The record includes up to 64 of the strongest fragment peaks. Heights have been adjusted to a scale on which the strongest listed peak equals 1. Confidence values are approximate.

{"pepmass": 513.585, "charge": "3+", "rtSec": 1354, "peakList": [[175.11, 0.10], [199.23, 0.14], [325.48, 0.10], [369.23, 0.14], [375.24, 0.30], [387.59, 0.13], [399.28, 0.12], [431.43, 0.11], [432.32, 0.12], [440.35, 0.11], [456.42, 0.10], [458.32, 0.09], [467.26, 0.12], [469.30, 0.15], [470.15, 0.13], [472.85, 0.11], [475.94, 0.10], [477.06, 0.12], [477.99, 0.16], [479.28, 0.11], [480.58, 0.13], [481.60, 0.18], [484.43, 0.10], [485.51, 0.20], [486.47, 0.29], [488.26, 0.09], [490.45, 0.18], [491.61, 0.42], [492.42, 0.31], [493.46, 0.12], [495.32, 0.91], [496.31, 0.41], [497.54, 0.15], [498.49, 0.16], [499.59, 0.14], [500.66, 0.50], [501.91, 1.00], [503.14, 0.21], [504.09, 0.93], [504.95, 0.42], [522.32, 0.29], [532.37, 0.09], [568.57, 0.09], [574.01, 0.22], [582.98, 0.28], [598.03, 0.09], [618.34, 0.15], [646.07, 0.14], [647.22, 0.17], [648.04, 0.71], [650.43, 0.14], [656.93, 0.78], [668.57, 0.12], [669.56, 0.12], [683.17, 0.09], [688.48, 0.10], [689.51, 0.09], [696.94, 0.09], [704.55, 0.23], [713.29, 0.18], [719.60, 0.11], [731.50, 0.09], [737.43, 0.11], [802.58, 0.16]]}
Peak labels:
- y4, 522.32
- y5, 650.43
- y9++, 582.98
- y10++, 618.34
- y12++, 704.55
- b11++, 647.22
- y1 or a2, 175.11
- b4 or y3-H2O, 375.24
- b10++ or y9-H2O++, 574.01
Top hit: MATARQETKEM(ox)AR
Chance of being right: 0.99
Modifications: oxidation on M11
Chemical formula: C60H107N21O22S2
Calculated mass: 1537.7341 Da
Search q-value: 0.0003
Taxon: Homo sapiens

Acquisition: The sample was sourced from Homo sapiens. Sample details: strain: HEK293T; material: cells; treatment: bait: MALAT1-targeting guide RNA; method: CARPID proximity labelling, LC-MS/MS. Peptides were produced with trypsin as the protease. The fragment scans are low resolution (about ±0.5 m/z).